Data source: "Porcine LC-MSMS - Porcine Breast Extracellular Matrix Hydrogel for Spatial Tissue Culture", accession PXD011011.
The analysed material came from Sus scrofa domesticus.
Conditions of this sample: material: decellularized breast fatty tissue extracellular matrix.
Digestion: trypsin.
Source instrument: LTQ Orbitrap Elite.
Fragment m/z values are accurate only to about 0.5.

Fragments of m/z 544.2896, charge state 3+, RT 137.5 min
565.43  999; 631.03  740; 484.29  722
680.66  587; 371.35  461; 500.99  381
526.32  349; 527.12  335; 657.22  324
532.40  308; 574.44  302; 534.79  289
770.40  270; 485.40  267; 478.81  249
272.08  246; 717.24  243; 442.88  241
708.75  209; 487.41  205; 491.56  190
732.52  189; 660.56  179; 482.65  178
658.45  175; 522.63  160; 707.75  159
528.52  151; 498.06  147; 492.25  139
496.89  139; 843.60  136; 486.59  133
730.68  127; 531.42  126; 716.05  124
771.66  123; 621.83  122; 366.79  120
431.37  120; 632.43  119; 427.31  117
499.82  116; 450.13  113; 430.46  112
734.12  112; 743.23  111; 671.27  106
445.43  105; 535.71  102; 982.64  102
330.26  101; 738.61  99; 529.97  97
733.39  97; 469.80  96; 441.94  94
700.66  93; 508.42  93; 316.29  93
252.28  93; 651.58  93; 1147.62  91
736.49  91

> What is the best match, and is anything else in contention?
HNYEILETFLVPR (99%)

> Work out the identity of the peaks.
b9-H2O++ = 565.43, b10++ = 631.03, y4 = 484.29, b11++ = 680.66, y3 = 371.35, b8++ = 500.99, b5 = 657.22, b9++ = 574.44, b6 = 770.40, y4 M+1 = 485.40, y2 = 272.08, y6 = 732.52, y6++ = 366.79, y7++ = 431.37, b7++ = 450.13, y6 M+1 = 733.39, y5++ = 316.29, b9 = 1147.62

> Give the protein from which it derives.
HLA class II histocompatibility antigen, DRB1-4 beta chain isoform X1 (A0A480NEW3), residues 110 to 122; it is shared, with other genes numbering 2.

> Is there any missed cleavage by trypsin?
No site was missed.

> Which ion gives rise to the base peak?
m/z 565.43 is assigned as b9-H2O++, that is, the first 9 residues (HNYEILETF), charge 2+ after loss of water.

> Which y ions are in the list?
y2, y3, y4, y5, y6 and y7.